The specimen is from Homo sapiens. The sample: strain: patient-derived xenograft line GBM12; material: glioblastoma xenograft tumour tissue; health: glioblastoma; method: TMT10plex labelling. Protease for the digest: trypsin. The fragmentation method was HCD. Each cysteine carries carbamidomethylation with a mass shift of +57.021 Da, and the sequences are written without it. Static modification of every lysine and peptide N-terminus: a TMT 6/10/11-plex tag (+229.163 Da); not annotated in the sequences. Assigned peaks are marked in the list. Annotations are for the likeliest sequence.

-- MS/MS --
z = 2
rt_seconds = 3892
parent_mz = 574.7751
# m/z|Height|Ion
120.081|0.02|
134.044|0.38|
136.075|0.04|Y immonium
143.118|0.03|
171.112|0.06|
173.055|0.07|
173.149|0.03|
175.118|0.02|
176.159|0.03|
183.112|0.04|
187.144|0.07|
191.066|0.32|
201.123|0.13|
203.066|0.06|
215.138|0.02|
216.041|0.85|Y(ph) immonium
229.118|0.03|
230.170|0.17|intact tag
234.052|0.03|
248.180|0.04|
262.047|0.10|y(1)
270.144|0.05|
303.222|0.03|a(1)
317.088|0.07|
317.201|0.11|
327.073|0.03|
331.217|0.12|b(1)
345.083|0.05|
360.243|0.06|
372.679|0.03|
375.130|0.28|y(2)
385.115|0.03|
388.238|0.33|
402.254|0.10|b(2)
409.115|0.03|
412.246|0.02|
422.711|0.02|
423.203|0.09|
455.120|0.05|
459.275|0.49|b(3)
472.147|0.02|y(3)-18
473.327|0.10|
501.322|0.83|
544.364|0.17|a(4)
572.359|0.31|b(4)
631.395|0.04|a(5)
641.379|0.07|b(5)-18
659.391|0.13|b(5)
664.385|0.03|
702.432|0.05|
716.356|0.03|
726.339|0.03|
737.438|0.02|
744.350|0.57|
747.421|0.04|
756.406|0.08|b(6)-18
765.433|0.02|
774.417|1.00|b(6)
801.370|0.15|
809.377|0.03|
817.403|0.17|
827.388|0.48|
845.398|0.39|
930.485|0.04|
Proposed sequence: TAGLSDLY[+79.9663] - 0.99
Theoretical neutral mass: 1147.5365 Da
Protein: Tumor susceptibility gene 101 protein (TSG101, Q99816)
Position in protein: 383-390